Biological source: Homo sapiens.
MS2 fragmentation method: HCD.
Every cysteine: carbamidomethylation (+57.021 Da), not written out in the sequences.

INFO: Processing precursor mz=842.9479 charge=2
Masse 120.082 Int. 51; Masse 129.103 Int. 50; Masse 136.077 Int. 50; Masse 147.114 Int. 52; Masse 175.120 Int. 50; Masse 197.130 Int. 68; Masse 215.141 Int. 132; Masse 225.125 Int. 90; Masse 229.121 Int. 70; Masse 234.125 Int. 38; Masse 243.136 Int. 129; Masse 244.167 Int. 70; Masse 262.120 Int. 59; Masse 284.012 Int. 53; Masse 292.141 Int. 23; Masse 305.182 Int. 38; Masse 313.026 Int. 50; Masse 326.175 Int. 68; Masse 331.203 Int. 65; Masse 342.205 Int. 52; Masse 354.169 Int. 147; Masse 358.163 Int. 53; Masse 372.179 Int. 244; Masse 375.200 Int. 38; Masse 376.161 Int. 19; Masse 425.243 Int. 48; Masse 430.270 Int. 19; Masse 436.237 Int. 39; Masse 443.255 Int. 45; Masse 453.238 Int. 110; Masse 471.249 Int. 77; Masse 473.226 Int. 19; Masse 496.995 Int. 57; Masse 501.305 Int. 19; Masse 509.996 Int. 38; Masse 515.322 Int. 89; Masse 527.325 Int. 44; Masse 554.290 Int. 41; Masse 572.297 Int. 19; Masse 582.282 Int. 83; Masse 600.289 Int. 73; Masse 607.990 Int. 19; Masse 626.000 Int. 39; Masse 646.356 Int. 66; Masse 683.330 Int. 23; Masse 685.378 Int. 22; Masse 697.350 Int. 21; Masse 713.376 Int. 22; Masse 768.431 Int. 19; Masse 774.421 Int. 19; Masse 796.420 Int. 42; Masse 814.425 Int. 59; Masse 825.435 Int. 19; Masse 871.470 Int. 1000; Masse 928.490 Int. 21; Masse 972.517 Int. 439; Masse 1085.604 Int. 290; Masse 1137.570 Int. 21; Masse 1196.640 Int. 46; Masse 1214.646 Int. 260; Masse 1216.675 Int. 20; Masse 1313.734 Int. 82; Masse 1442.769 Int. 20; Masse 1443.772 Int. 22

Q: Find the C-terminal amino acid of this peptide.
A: Arginine, symbol R.

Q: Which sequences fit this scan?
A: ELEVELTPQGTLAER
Conf.: 99%

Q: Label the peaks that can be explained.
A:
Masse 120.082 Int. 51 [?]; Masse 129.103 Int. 50 [?]; Masse 136.077 Int. 50 [?]; Masse 147.114 Int. 52 [?]; Masse 175.120 Int. 50 [y1]; Masse 197.130 Int. 68 [?]; Masse 215.141 Int. 132 [a2]; Masse 225.125 Int. 90 [b2-H2O]; Masse 229.121 Int. 70 [int EV]; Masse 234.125 Int. 38 [?]; Masse 243.136 Int. 129 [b2]; Masse 244.167 Int. 70 [?]; Masse 262.120 Int. 59 [?]; Masse 284.012 Int. 53 [?]; Masse 292.141 Int. 23 [?]; Masse 305.182 Int. 38 [?]; Masse 313.026 Int. 50 [?]; Masse 326.175 Int. 68 [?]; Masse 331.203 Int. 65 [?]; Masse 342.205 Int. 52 [int LEV]; Masse 354.169 Int. 147 [b3-H2O]; Masse 358.163 Int. 53 [int EVE]; Masse 372.179 Int. 244 [b3]; Masse 375.200 Int. 38 [y3]; Masse 376.161 Int. 19 [?]; Masse 425.243 Int. 48 [?]; Masse 430.270 Int. 19 [?]; Masse 436.237 Int. 39 [y8^2]; Masse 443.255 Int. 45 [a4]; Masse 453.238 Int. 110 [b4-H2O]; Masse 471.249 Int. 77 [b4]; Masse 473.226 Int. 19 [?]; Masse 496.995 Int. 57 [?]; Masse 501.305 Int. 19 [?]; Masse 509.996 Int. 38 [?]; Masse 515.322 Int. 89 [?]; Masse 527.325 Int. 44 [?]; Masse 554.290 Int. 41 [?]; Masse 572.297 Int. 19 [a5]; Masse 582.282 Int. 83 [b5-H2O]; Masse 600.289 Int. 73 [b5]; Masse 607.990 Int. 19 [?]; Masse 626.000 Int. 39 [?]; Masse 646.356 Int. 66 [y6]; Masse 683.330 Int. 23 [?]; Masse 685.378 Int. 22 [a6]; Masse 697.350 Int. 21 [?]; Masse 713.376 Int. 22 [b6]; Masse 768.431 Int. 19 [?]; Masse 774.421 Int. 19 [y7]; Masse 796.420 Int. 42 [b7-H2O]; Masse 814.425 Int. 59 [b7]; Masse 825.435 Int. 19 [?]; Masse 871.470 Int. 1000 [y8]; Masse 928.490 Int. 21 [?]; Masse 972.517 Int. 439 [y9]; Masse 1085.604 Int. 290 [y10]; Masse 1137.570 Int. 21 [?]; Masse 1196.640 Int. 46 [y11-H2O]; Masse 1214.646 Int. 260 [y11]; Masse 1216.675 Int. 20 [?]; Masse 1313.734 Int. 82 [?]; Masse 1442.769 Int. 20 [y13]; Masse 1443.772 Int. 22 [y13 isotope]

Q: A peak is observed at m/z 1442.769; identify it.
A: That's y13 at m/z 1442.769, in other words the last 13 residues (EVELTPQGTLAER), charge 1+.

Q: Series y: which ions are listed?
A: y1, y3, y6, y7, y8, y9, y10, y11 and y13.

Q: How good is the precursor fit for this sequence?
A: Since the calculated m/z is 842.9412, the error works out to +7.9 ppm.